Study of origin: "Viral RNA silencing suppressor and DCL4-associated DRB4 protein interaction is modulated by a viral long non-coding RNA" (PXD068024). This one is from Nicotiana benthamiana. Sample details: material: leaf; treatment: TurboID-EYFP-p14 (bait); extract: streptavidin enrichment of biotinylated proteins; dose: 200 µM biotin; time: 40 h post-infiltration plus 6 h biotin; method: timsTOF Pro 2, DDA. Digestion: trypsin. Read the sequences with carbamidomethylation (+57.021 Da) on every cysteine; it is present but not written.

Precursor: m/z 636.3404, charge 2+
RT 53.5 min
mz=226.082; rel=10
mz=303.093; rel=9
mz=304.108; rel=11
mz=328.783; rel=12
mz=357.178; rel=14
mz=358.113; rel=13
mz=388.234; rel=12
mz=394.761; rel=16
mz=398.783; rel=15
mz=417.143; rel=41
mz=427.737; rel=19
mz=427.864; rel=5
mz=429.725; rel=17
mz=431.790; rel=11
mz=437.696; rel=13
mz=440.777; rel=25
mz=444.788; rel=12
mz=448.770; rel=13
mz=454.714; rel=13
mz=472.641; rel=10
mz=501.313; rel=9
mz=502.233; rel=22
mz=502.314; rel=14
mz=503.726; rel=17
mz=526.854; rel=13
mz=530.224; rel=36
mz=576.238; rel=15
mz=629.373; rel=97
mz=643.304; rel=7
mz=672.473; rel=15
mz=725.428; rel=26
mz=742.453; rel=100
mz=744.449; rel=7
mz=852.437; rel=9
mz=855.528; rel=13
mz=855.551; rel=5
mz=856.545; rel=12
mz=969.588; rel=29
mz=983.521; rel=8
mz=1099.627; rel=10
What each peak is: 388.23 -> y3 +VNR | 501.31 -> y4 +L | 629.37 -> y5 +Q | 742.45 -> y6 +I | 855.55 -> y7 +L | 969.59 -> y8 +N | 417.14 -> b3 +(ac)-MEN | 530.22 -> b4 +L | 643.30 -> b5 +I | 983.52 -> b8 +QLV | 725.43 -> y6-NH3 | 502.23 -> a4 | 357.18 -> internal-ENL
Assignment: (ac)-MENLIQLVNR
Certainty: high
Competing matches: none in contention
Modifications: acetylation on the N-terminus | Formula: C54H94N16O17S | Error: -3.2 ppm | Intensity explained: 54% | Precursor neutral mass: 1270.666 Da